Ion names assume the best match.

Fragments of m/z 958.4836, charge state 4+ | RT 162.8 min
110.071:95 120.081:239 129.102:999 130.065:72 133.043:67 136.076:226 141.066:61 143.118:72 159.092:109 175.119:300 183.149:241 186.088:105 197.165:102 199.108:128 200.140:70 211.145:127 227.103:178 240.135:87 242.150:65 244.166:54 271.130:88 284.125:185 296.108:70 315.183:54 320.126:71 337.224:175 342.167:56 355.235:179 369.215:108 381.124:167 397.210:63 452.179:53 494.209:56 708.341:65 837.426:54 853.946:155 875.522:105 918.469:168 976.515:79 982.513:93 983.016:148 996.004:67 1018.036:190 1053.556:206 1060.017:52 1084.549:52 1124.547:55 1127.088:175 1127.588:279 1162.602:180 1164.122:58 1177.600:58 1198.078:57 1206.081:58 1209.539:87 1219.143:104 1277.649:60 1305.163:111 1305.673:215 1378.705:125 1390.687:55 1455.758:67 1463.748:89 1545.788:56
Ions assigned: 175.119 y1 +R | 708.341 y6 | 853.946 y16++ | 918.469 y17++ +E | 982.513 y18++ +K | 1018.036 y19++ +A | 1053.556 y20++ +A | 1127.088 y21++ +F | 1162.602 y22++ +A | 1219.143 y23++ +L | 1305.163 y25++ +GD | 1378.705 y26++ +F | 1463.748 y28++ +GL | 186.088 b2 +AN | 1390.687 y13-NH3 | 452.179 b5-NH3 | 242.150 internal VAA | 284.125 internal PEG | 320.126 internal FGD | 355.235 internal LVAA | 381.124 internal C(cam)YG | 397.210 internal PEGL | 494.209 internal GLC(cam)Y | 120.081 F immonium | 133.043 C(cam) immonium | 136.076 Y immonium | 983.016 y18++ iso1 | 1127.588 y21++ iso1 | 1305.673 y25++ iso1
Ranking:
- ANPEGLC(cam)YGLFGDLAFAAKESLVAAESGRKPYTGDR (confidence 90%)
Monoisotopic mass: 3829.8734 Da
Matched intensity: 51%
Bonds covered: 14 of 35
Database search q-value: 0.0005
From protein: GATOR2 complex protein WDR24 (WDR24, Q96S15)
Precursor neutral mass: 3829.905 Da

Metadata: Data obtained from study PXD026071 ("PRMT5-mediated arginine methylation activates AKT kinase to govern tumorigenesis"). Taxon: Homo sapiens. Conditions of this sample: strain: HEK293T; material: cells; genotype: HA-AKT1 overexpression; time: 48 h post transfection; extract: HA immunoprecipitation, AKT1 gel band. Protease: trypsin. The mass spectrometer used was Orbitrap Fusion Lumos, with HCD as the fragmentation method.